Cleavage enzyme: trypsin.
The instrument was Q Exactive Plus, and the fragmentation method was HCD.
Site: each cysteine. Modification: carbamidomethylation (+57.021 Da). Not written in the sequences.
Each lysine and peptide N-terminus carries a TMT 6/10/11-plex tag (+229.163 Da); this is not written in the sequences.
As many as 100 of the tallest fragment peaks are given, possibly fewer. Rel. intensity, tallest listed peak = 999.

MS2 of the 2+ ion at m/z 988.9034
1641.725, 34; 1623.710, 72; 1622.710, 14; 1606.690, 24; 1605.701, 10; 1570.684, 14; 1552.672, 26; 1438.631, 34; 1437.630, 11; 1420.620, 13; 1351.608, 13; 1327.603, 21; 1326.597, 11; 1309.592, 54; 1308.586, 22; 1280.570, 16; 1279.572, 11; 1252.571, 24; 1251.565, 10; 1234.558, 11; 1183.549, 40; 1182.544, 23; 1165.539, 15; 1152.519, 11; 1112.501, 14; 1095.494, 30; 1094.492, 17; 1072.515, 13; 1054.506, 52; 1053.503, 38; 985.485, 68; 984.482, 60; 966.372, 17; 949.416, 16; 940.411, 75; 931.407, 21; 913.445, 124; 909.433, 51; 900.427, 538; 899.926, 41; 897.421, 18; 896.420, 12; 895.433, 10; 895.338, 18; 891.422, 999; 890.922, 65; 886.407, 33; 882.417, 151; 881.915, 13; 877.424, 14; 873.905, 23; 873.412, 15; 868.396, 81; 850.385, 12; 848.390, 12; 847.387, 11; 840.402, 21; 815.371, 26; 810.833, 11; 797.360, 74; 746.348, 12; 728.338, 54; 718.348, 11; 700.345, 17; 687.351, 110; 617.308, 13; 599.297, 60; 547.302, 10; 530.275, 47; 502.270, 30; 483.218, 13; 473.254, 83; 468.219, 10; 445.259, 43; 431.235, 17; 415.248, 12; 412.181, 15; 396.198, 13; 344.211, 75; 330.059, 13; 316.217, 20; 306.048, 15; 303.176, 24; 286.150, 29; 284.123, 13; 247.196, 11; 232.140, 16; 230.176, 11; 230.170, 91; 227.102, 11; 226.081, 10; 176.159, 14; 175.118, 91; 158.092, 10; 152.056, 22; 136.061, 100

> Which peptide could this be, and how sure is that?
NEGS[+79.9663]ES[+79.9663]APEGQAQQR
How sure: 99%

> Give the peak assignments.
  175.118 y1
  303.176 y2
  431.235 y3
  502.270 y4
  687.351 y6
  913.445 y8
  984.482 y9
  344.211 b1
  473.254 b2
  530.275 b3
  158.092 y1-NH3
  286.150 y2-NH3
  895.433 y8-H2O
  896.420 y8-NH3
  1053.503 y10-H3PO4
  1182.544 y11-H3PO4
  599.297 b4-H3PO4
  728.338 b5-H3PO4
  895.338 b6-H3PO4
  966.372 b7-H3PO4
  316.217 a1
  445.259 a2
  284.123 internal-PEG
  412.181 internal-PEGQ
  483.218 internal-PEGQA
  230.170 cleaved tag
  985.485 y9 isotope

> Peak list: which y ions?
y1, y2, y3, y4, y6, y8 and y9.

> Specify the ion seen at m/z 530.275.
m/z 530.275 = b3; the first 3 residues (NEG), charge 1+.